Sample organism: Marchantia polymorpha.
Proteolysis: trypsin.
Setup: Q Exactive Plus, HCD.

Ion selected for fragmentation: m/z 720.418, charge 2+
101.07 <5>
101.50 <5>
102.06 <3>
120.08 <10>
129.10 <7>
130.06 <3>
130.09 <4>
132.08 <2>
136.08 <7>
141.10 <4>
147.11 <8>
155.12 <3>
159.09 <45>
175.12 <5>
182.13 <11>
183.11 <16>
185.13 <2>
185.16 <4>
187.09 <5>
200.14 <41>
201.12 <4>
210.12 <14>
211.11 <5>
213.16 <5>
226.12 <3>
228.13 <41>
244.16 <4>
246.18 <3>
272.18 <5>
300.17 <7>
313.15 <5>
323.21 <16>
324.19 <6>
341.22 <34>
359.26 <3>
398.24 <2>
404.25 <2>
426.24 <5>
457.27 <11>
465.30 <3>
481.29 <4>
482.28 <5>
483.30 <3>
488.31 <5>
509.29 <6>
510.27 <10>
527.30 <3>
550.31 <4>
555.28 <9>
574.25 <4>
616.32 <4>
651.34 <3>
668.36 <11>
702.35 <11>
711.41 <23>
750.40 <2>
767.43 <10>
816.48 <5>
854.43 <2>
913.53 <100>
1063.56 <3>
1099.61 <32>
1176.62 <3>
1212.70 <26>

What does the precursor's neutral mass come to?
In daltons, 1438.821, from (m/z − 1.00728) × 2.

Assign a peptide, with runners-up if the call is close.
- QVLWPTNIELVK (firm)

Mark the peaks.
a1 = 101.07, imm E = 102.06, y1-18 = 129.10, y1-17 = 130.09, y1 = 147.11, imm W = 159.09, int(VL-28) = 185.16, a2 = 200.14, b2-18 = 210.12, b2-17 = 211.11, int(VL) = 213.16, b2 = 228.13, y2 = 246.18, int(LW-28) = 272.18, int(LW) = 300.17, int(PTN) = 313.15, b3-18 = 323.21, b3-17 = 324.19, b3 = 341.22, y3 = 359.26, int(PTNI) = 426.24, y8^2+ = 457.27, y4 = 488.31, b4-18 = 509.29, b4-17 = 510.27, b4 = 527.30, y9^2+ = 550.31, int(PTNIE) = 555.28, int(PTNIEL) = 668.36, prec-18^2+ = 711.41, y7 = 816.48, y8 = 913.53, b9-18 = 1063.56, y9 = 1099.61, y10 = 1212.70

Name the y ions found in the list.
y1, y2, y3, y4, y7, y8, y9 and y10.

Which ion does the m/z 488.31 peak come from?
The peak at m/z 488.31 comes from y4, that is, the last 4 residues (ELVK), charge 1+.

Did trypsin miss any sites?
Zero.

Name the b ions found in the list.
b2, b3 and b4.